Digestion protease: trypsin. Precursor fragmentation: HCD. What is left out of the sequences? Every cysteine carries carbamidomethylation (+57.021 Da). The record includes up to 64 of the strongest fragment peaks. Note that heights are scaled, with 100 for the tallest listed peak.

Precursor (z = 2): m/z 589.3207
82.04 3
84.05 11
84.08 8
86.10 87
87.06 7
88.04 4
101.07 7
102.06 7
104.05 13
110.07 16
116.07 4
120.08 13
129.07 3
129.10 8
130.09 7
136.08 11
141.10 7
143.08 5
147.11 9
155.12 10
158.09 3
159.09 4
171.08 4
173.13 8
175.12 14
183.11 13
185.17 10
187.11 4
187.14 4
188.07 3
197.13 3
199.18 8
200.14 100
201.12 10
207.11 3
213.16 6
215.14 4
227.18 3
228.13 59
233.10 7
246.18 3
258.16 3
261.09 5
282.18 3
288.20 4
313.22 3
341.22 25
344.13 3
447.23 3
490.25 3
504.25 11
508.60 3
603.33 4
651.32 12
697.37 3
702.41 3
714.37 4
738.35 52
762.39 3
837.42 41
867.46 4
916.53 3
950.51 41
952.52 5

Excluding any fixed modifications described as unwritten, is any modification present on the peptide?
No modifications to list.

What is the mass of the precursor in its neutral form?
M = (m/z − 1.00728) × 2 = 1176.627 Da.

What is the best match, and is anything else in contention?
{"NILVSFGSNAR": "confident, 99%"}

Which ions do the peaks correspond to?
mz,ion
200.14,a2
86.10,imm(L/I)
228.13,b2
738.35,y7
837.42,y8
950.51,y9
341.22,b3
175.12,y1
120.08,imm(F)
651.32,y6
504.25,y5
185.17,int LV-CO
199.18,int IL-CO
87.06,a1
213.16,int LV
187.11,int VS
158.09,y1-NH3
227.18,int IL
447.23,y4
313.22,a3